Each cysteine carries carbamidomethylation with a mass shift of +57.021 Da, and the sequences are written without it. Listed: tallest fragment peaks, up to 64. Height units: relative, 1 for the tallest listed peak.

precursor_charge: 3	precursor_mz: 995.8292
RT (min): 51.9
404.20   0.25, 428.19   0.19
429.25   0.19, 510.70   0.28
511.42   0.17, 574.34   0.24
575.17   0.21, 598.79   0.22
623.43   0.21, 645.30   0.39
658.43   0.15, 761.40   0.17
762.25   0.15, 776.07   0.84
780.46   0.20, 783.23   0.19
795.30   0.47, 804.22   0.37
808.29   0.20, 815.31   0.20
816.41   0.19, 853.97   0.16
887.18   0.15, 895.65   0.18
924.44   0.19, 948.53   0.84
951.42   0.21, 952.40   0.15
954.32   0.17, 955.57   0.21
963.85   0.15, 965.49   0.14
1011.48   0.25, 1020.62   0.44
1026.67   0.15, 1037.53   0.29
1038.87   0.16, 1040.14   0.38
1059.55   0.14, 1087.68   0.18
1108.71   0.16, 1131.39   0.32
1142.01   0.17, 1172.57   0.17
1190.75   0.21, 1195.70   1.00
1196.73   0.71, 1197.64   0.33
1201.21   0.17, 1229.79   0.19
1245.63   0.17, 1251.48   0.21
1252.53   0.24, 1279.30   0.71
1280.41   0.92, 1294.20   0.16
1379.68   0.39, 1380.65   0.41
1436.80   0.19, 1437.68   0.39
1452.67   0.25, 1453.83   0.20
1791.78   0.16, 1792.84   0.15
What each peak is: 404.20 (y4), 574.34 (y6), 645.30 (y7), 1195.70 (y13), 1452.67 (y16), 804.22 (y18^2), 1037.53 (y23^2), 1279.30 (y28^2), 429.25 (b5), 1251.48 (b14), 1379.68 (b15), 1020.62 (b23-18^2), 1196.73 (y13 13C), 1380.65 (b15 13C), 1453.83 (y16 13C)
First choice: GDAGQP[Oxidation]GEKGPP[Oxidation]GAQGPP[Oxidation]GSP[Oxidation]GPLGIAGLTGAR, very low

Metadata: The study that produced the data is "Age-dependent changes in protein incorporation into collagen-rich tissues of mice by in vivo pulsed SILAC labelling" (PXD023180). Source organism: Mus musculus. Experimental condition: treatment: pulsed SILAC heavy lysine diet. The digest was prepared with trypsin. The experiment used CID for fragmentation. Fragment masses are of low resolution, good to about 0.5 m/z.